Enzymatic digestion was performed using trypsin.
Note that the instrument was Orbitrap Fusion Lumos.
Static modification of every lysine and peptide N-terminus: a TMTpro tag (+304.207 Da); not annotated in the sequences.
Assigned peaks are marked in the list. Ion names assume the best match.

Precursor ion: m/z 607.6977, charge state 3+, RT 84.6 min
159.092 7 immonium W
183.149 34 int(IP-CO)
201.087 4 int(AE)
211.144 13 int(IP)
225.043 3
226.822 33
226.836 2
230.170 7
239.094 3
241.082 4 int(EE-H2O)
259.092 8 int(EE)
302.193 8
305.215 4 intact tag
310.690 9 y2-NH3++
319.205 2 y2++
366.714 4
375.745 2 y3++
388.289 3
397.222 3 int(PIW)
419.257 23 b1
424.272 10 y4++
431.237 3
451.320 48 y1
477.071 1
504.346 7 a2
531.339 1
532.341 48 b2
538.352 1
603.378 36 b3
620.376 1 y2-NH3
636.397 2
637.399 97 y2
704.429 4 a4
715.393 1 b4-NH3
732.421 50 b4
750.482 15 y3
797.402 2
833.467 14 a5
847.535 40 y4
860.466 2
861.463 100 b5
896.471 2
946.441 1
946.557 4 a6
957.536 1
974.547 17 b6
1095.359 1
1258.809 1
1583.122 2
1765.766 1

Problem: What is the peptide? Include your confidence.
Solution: NIAEEIPIWK (99%)

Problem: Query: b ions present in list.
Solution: b1, b2, b3, b4, b5 and b6.

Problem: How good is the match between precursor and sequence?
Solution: The calculated m/z is 607.6970, so the error is +1.1 ppm.